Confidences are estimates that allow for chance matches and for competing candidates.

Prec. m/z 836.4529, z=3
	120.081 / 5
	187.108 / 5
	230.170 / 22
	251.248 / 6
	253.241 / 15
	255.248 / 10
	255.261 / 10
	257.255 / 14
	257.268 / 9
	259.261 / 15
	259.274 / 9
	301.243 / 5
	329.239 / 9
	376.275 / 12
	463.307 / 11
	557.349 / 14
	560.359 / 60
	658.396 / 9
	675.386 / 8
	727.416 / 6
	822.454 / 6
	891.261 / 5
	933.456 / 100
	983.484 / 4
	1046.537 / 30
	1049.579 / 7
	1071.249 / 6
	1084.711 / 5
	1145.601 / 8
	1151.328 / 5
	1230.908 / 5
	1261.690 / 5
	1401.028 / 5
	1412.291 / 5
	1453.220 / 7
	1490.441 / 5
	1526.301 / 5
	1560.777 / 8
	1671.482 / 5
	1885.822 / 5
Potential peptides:
* (+229.16)-VLDTC(+57.02)DIVVDVGGIFDPSK(+229.16) (99%)
Mods: a TMT 6/10/11-plex tag on the N-terminus, carbamidomethylation on C5 and a TMT 6/10/11-plex tag on K19
Molecular formula: C106[13C]8H185N23[15N]2O35S
Calculated mass: 2506.3395 Da
Precursor error: -1.0 ppm
Intensity explained: 63%
Bond coverage: 12 of 18
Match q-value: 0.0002
Protein: Uncharacterized protein (MGAL_10B027500, A0A8B6BQU5)
Residues: 119-137
Protein's organism: Mytilus galloprovincialis
Precursor neutral mass: 2506.337 Da
Order taken from the database: L2-D3, C5-D6, V9-V11, G12-I14
Matched peaks:
  120.08 Imm-F
  230.17 tag ion
  301.24 a_1
  329.24 b_1
  376.28 y_1
  463.31 y_2
  557.35 b_3
  560.36 y_3
  658.40 b_4
  675.39 y_4
  822.45 y_5
  933.46 b_6
  1046.54 b_7
  1049.58 y_8
  1145.60 b_8

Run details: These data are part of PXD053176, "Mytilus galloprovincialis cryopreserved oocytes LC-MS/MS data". Source species: Mytilus galloprovincialis. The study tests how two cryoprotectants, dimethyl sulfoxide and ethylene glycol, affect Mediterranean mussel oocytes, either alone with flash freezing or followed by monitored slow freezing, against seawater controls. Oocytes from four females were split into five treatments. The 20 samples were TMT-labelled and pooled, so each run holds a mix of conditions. Sample conditions: material: oocytes; multiplexed conditions: seawater control, DMSO 1.5 M, ethylene glycol 1.5 M, each cryoprotectant with flash freezing or monitored slow freezing; fraction: 5. The digest was prepared with trypsin. Data were collected on LTQ Orbitrap Elite.